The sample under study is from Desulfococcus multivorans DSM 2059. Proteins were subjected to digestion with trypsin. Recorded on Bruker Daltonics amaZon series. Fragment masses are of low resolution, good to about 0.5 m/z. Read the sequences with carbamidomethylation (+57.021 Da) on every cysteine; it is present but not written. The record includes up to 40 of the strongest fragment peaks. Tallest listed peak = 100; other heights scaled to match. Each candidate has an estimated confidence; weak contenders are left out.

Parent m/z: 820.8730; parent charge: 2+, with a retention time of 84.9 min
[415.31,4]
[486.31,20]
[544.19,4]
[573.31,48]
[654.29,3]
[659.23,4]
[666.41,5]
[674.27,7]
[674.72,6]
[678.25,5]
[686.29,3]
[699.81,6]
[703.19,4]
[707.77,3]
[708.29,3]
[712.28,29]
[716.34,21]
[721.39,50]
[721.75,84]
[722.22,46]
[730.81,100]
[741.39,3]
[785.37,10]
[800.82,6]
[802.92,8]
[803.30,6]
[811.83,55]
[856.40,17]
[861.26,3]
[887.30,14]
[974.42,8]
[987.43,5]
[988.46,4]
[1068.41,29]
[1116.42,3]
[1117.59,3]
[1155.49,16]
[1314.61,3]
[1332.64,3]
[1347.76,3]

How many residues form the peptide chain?
16 amino acid residues.

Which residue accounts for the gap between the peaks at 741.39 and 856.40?
Gap 115.01: aspartate (D), residue mass 115.03.

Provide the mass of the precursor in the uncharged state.
From (m/z − 1.00728) × 2 we get 1639.731 Da.

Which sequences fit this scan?
KGTGAASPADMEDDLY
Estimated confidence: 99%

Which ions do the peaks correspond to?
  654.29 y5
  785.37 y6
  1068.41 y9
  1155.49 y10
  415.31 b5
  486.31 b6
  573.31 b7
  741.39 b9
  856.40 b10
  987.43 b11
  1116.42 b12
  730.81 b15++
  721.39 b15-H2O++
  811.83 parent-H2O++
  988.46 b11 13C

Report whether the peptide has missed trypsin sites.
Number missed: 1, directly after K1.

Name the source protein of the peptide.
Chaperonin GroEL (groEL, S7TTN3), residues 528 to 543.